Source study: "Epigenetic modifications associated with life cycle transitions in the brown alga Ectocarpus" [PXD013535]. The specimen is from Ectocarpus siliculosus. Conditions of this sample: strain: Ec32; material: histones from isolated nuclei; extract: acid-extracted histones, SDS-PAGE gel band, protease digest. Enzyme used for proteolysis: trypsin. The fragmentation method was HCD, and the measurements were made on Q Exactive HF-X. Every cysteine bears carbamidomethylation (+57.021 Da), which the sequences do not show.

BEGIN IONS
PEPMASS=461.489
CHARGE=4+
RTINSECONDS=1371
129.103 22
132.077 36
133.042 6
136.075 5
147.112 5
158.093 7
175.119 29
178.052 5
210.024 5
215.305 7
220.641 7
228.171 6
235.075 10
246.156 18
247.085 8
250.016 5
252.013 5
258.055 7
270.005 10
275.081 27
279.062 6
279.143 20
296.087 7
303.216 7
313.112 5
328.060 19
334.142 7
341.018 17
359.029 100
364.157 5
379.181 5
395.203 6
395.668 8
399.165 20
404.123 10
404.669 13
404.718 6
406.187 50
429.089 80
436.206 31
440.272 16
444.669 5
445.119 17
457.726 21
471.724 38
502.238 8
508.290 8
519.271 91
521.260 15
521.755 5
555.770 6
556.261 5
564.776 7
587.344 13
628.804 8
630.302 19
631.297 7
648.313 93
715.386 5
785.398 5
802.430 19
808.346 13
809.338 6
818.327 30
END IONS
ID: RREDAENAVSQFHKR
Match probability: 99%
Modifications: none | Chemical formula: C76H123N29O25 | Theoretical neutral mass: 1841.9245 Da | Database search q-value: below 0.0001 | From protein: RRM domain-containing protein (Esi_0370_0009, D8LLT1) | Species: Ectocarpus siliculosus | Measured neutral mass: 1841.927 Da | Order not shown by the fragments: R1-D4, A5-E6
Annotation: 158.09 -> y1-NH3+, 175.12 -> y1+, 220.64 -> y3++, 279.14 -> b4++, 303.22 -> y2+, 379.18 -> b6++, 436.21 -> b7++, 440.27 -> y3+, 471.72 -> b8++, 521.26 -> b9++, 555.77 -> b10-H2O++, 556.26 -> b10-NH3++, 564.78 -> b10++, 587.34 -> y4+, 628.80 -> b11++, 785.40 -> y6-NH3+, 802.43 -> y6+
Likely interfering peptide: NCELCAR [z=2] - 246.16 -> y2+, 275.08 -> b2+, 404.12 -> b3+, 406.19 -> y3+, 519.27 -> y4+, 648.31 -> y5+, 808.35 -> y6+